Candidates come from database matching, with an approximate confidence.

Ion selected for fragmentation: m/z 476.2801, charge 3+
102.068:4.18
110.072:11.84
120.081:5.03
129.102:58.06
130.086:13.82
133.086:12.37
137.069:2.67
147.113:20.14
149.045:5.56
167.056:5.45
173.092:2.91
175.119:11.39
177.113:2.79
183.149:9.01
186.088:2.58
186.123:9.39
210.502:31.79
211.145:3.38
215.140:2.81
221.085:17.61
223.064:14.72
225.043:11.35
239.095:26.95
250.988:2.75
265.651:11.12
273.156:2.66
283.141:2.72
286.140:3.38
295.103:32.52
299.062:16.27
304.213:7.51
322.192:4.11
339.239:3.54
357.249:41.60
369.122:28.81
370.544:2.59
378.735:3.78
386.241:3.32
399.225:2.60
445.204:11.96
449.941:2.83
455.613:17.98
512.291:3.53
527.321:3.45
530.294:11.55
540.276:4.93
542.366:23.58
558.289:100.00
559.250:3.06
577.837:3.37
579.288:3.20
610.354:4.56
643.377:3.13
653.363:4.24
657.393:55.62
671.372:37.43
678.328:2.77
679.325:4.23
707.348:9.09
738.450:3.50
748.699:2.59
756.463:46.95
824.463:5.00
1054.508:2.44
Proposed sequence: SGKGDIIVN(+0.98)GKPIK - 0.99
Modified residues: deamidation on N9
Calculated monoisotopic mass: 1425.8191 Da
Precursor error: -0.5 ppm
Intensity explained: 57%
Cleavages seen: 8 of 13
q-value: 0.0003
Protein: Small ribosomal subunit protein uS9 (rpsI, Q0KED8)
Organism: Cupriavidus necator
Observed mass: 1425.818 Da
Residues whose order the peaks leave open: S1-K3, G4-D5, G10-K11, P12-I13
Identified fragments: 129.102 is y1-H2O, 130.086 is y1-NH3, 147.113 is y1, 183.149 is int PI-CO, 186.123 is int GK, 211.145 is int PI, 273.156 is b3, 286.140 is int GDI, 339.239 is y3-H2O, 357.249 is y3, 378.735 is y7²⁺, 399.225 is int GDII, 445.204 is b5, 530.294 is a6, 540.276 is b6-H2O, 542.366 is y5, 558.289 is b6, 577.837 is y11²⁺, 643.377 is a7, 653.363 is b7-H2O, 657.393 is y6, 671.372 is b7, 756.463 is y7

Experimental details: Sample organism: Cupriavidus necator H16. Experimental condition: strain: H16 (DSM 428); genome: GCA_000009285.2; material: whole cells; setting: chemostat steady state; medium: minimal medium, ammonium limitation (fructose carbon source); dilution rate: 0.20 per hour. Protease for the digest: trypsin. Acquired on Q Exactive HF with HCD.